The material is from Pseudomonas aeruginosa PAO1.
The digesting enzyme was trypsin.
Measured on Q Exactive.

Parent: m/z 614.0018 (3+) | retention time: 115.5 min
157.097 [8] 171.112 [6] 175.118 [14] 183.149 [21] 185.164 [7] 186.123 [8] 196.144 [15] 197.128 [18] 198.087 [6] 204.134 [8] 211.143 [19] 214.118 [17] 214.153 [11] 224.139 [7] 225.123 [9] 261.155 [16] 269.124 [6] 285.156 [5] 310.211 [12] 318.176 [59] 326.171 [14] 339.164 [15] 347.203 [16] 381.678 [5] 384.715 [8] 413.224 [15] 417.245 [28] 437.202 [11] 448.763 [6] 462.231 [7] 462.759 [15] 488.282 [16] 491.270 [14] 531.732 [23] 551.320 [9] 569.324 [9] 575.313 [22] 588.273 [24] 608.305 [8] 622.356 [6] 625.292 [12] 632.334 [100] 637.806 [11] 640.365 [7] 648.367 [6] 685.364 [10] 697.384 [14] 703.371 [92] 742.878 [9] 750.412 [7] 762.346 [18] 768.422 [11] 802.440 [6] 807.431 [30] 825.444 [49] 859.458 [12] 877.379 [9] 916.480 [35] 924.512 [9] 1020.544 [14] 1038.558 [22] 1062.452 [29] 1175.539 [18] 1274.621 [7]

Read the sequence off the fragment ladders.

Neutral precursor mass: 1838.984 Da, from m/z 614.0018 at charge 3+.

y ladder as read from the C-terminus, with water plus a proton (19.018) as the base:
y2 204.134: +185.116 = a gap consistent with G + K
y3 261.155: +57.021 = G
y4 318.176: +57.021 = G
y5 417.245: +99.069 = V
y6 488.282: +71.037 = A
y7 575.313: +87.031 = S
y8 632.334: +57.021 = G
y9 703.371: +71.037 = A
y10 802.440: +99.069 = V
y11 859.458: +57.018 = G
y12 916.480: +57.022 = G
Difference between MH+ and the last y ion: 923.51 = an unread stretch

b ions, from the N-terminus, starting at a proton (1.007):
b 569.324: +568.317 = an unread stretch
b 640.365: +71.041 = A
b 697.384: +57.019 = G
b 768.422: +71.038 = A
b 825.444: +57.022 = G
b 924.512: +99.068 = V
b 1038.558: +114.046 = maybe N, or G + G

The steps fix (568.317 Da)AGAGVGGVAGSAVGG(185.116 Da), where a mass stands for residues that they leave open.

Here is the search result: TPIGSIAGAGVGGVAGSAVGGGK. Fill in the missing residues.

568.317 = TPIGSI (calculated 568.322)
185.116 = GK (calculated 185.116)
Its calculated mass is 1838.985 Da, and the precursor gives 1838.984.

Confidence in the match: good, 95%
Ions assigned: 157.097 (int GV); 171.112 (a2+); 183.149 (int PI-CO); 186.123 (y2-H2O+); 204.134 (y2+); 211.143 (int PI); 214.118 (int GVG); 261.155 (y3+); 285.156 (int GAGV); 318.176 (y4+); 417.245 (y5+); 488.282 (y6+); 551.320 (b6-H2O+); 569.324 (b6+); 575.313 (y7+); 622.356 (b7-H2O+); 632.334 (y8+); 640.365 (b7+); 685.364 (y9-H2O+); 697.384 (b8+); 703.371 (y9+); 750.412 (b9-H2O+); 768.422 (b9+); 802.440 (y10+); 807.431 (b10-H2O+); 825.444 (b10+); 859.458 (y11+); 916.480 (y12+); 924.512 (b11+); 1020.544 (b13-H2O+); 1038.558 (b13+)